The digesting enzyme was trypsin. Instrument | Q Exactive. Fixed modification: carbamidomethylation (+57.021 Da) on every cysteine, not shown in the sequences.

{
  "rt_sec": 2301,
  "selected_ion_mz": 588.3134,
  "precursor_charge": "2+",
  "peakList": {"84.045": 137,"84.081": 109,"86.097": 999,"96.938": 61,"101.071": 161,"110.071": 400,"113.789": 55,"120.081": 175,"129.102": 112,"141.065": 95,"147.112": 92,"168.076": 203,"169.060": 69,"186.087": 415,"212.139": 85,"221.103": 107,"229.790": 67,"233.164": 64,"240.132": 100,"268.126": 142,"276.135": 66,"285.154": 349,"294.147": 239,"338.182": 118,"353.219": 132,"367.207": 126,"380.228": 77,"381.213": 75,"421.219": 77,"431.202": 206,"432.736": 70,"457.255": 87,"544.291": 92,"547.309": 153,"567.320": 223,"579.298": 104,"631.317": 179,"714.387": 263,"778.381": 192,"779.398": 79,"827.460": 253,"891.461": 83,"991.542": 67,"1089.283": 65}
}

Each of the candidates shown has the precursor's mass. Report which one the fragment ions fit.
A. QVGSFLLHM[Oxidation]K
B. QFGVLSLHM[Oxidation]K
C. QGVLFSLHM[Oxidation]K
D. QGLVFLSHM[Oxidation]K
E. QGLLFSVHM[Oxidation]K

Best fit: C
Matching the b and y ions to the spectrum gives 6 for A, 6 for B, 9 for C, 6 for D and 4 for E.

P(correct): 99%
Fragment matches: y_1 (147.112) | y_2 (294.147) | y_3 (431.202) | y_4 (544.291) | y_5 (631.317) | y_6 (778.381) | y_7 (891.461) | b_2 (186.087) | b_3 (285.154) | y_1-H2O (129.102) | y_2-H2O (276.135) | y_3-CH4SO (367.207) | y_5-CH4SO (567.320) | y_6-CH4SO (714.387) | b_2-H2O (168.076) | b_2-NH3 (169.060) | b_3-NH3 (268.126) | b_4-H2O (380.228) | b_4-NH3 (381.213) | b_8-H2O^2 (432.736) | a_1 (101.071) | precursor-H2O^2 (579.298) | SLH internal (338.182) | Q-NH3 immonium (84.045) | K-NH3 immonium (84.081) | L/I immonium (86.097) | H immonium (110.071) | F immonium (120.081)